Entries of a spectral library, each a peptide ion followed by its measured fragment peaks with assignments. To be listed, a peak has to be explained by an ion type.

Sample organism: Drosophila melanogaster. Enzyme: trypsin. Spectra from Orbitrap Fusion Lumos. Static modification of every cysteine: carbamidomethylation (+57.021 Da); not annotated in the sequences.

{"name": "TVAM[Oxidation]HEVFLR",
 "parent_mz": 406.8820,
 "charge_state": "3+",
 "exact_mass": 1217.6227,
 "peak_list": [[120.08, 7, "imm. F"], [173.13, 50, "a2"], [175.12, 6, "y1"], [201.12, 6, "b2"], [267.11, 4, "internal HE"], [288.20, 2, "y2"], [435.27, 7, "y3"], [509.77, 10, "y8(2+)"], [534.34, 19, "y4"], [559.30, 3, "y9(2+)"], [663.39, 35, "y5"], [800.45, 100, "y6"], [883.49, 17, "y7-64"], [947.49, 11, "y7"], [954.52, 32, "y8-64"], [1053.59, 7, "y9-64"]]}
Posterior probability: 0.99